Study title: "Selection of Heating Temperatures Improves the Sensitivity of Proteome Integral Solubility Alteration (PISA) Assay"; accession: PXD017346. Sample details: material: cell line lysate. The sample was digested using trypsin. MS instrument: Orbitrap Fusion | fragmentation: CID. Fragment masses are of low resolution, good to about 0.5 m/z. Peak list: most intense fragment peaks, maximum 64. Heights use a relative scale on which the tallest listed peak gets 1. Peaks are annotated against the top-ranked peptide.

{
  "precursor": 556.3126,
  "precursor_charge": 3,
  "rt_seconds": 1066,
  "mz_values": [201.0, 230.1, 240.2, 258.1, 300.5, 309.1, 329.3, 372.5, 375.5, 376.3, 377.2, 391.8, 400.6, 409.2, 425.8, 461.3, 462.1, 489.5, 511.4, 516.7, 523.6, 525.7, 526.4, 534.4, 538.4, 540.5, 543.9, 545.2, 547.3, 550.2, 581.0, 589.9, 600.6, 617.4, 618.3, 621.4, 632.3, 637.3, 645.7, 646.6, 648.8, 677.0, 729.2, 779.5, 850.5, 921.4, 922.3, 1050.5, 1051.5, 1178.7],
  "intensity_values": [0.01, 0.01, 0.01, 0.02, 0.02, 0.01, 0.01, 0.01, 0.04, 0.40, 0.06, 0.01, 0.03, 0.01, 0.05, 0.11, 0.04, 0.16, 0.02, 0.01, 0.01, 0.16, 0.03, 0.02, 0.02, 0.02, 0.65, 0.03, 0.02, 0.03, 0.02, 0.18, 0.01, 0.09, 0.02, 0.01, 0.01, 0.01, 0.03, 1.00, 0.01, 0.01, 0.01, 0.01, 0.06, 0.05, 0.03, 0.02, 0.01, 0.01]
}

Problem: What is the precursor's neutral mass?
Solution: By the relation M = (m/z − 1.00728) × 3, M is 1665.916 Da.

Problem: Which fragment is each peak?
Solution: 376.3 y1 +K[TMT6plex], 489.5 y2 +I, 617.4 y3 +Q, 850.5 b6, 425.8 b6^2, 921.4 b7 +A, 461.3 b7^2, 1050.5 b8 +E, 525.7 b8^2, 589.9 b9^2 +Q, 646.6 b10^2 +I, 581.0 b9-18^2, 377.2 y1 M+1, 618.3 y3 M+1, 922.3 b7 M+1, 1051.5 b8 M+1

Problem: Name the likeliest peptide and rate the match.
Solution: [TMT6plex]-PFM[Oxidation]TGAAEQIK[TMT6plex]
Match probability: 0.98
Also possible: nothing close

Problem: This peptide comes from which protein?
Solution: Translationally-controlled tumor protein (TPT1, P13693), residues 113 to 123 (shared; other genes: 1).

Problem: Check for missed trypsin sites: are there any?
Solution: No.

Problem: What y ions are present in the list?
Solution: y1, y2 and y3.